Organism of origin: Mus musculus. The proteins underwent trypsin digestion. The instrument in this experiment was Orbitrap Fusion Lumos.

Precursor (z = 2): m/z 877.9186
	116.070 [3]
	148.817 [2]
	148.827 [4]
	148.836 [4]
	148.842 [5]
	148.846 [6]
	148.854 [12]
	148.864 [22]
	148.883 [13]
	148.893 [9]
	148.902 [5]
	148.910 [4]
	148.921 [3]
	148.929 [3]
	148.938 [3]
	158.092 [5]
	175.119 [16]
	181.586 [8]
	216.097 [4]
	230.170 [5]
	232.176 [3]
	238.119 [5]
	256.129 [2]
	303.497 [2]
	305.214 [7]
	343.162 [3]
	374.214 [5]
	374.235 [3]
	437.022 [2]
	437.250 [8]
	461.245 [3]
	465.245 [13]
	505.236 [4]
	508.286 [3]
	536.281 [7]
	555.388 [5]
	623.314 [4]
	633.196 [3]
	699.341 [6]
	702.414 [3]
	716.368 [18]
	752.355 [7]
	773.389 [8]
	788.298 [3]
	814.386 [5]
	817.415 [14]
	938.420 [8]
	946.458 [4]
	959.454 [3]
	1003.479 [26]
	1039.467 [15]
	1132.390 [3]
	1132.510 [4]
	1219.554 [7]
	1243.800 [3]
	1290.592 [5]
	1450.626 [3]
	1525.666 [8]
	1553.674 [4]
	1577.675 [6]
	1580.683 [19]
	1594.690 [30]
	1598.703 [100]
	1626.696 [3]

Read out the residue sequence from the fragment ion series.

For precursor m/z 877.9186 and charge 2+: neutral mass 1753.823 Da.

y fragments, read from the C-terminus, starting with one water and one proton (19.018):
y1 175.119: +156.101 = R
y 374.214: +199.095 = maybe A + Q; order not shown
y 461.245: +87.031 = S
y 716.368: +255.123 = an unresolved gap
y 817.415: +101.047 = T
y 946.458: +129.043 = E
y 1003.479: +57.021 = G
y 1219.554: +216.075 = maybe D + T, or E + S; order not shown
y 1290.592: +71.038 = A
What remains between the final y ion and the whole peptide (MH+)? 464.24 = C(+57.02) with the terminal +304.21

b ladder as read from the N-terminus, with a proton (1.007) as the base:
b1 465.245: +464.238 = C(+57.02) with the terminal +304.21
b2 536.281: +71.036 = A
b3 623.314: +87.033 = S
b4 752.355: +129.041 = E
b 938.420: +186.065 = maybe W, or A + D, or E + G; order not shown
b 1039.467: +101.047 = T

These steps get as far as [TMTpro]-C[Carbamidomethyl]ASEGET<gap 255.123>S<gap 199.095>R, leaving the gaps open.

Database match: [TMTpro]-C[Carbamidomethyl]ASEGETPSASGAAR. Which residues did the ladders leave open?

255.123 = PSA (calculated 255.122)
199.095 = GAA (calculated 199.096)
Calculated mass 1753.823 Da; observed 1753.823 Da.

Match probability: 0.99
Interpreted peaks: 175.119 y1 | 374.214 y4 | 461.245 y5 | 716.368 y8 | 817.415 y9 | 946.458 y10 | 1003.479 y11 | 1219.554 y13 | 1290.592 y14 | 465.245 b1 | 536.281 b2 | 623.314 b3 | 752.355 b4 | 938.420 b6 | 1039.467 b7 | 158.092 y1-NH3 | 699.341 y8-NH3 | 437.250 a1 | 508.286 a2 | 216.097 int(ASG) | 238.119 int(PSA-H2O) | 256.129 int(PSA) | 343.162 int(PSAS) | 305.214 intact tag